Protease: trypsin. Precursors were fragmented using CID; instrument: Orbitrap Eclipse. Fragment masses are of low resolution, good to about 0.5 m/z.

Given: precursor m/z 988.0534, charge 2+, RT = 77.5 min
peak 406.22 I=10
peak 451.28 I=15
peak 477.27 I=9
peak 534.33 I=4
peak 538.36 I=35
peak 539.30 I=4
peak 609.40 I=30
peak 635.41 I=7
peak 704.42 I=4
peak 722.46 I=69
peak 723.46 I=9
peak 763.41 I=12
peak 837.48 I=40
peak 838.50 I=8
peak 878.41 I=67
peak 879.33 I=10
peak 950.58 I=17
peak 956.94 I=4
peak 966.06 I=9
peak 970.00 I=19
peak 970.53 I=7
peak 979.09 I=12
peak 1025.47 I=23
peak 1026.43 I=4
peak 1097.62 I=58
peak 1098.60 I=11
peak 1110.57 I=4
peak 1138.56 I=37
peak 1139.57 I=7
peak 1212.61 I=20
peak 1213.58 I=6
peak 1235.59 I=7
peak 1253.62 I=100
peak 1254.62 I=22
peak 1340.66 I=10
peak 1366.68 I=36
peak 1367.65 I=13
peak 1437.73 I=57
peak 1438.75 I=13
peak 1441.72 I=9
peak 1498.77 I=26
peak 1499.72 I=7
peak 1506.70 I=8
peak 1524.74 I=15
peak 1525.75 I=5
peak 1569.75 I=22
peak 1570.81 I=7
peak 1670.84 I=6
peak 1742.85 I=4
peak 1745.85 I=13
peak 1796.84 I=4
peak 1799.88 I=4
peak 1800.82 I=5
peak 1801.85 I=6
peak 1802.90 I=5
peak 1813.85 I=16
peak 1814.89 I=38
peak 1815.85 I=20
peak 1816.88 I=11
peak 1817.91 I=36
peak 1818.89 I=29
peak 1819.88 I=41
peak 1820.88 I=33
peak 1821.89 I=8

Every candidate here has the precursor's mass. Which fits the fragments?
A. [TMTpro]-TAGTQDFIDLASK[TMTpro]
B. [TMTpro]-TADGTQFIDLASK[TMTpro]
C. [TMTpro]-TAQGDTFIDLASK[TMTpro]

Choice A ([TMTpro]-TAGTQDFIDLASK[TMTpro]). Matched b and y ions stand at 24 for A, 18 for B and 18 for C.

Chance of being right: 0.99
Marked peaks: b9 at 1253.62 | y4 at 722.46 | b6 at 878.41 | y7 at 1097.62 | b11 at 1437.73 | y5 at 837.48 | b8 at 1138.56 | b10 at 1366.68 | y2 at 538.36 | y3 at 609.40 | y11 at 1498.77 | b7 at 1025.47 | y12 at 1569.75 | b9+i at 1254.62 | y8 at 1212.61 | y6 at 950.58 | y1 at 451.28 | b12 at 1524.74 | b11+i at 1438.75 | b10+i at 1367.65 | b5 at 763.41 | parent-H2O²⁺ at 979.09 | y7+i at 1098.60 | y9 at 1340.66 | b6+i at 879.33 | b1 at 406.22 | b2 at 477.27 | y10 at 1441.72 | y4+i at 723.46 | b12-H2O at 1506.70 | y5+i at 838.50 | b8+i at 1139.57 | b9-H2O at 1235.59 | b4 at 635.41 | y12+i at 1570.81 | y11+i at 1499.72 | y8+i at 1213.58 | b12+i at 1525.75 | a8 at 1110.57 | b3 at 534.33 | y2+i at 539.30 | y4-H2O at 704.42 | b7+i at 1026.43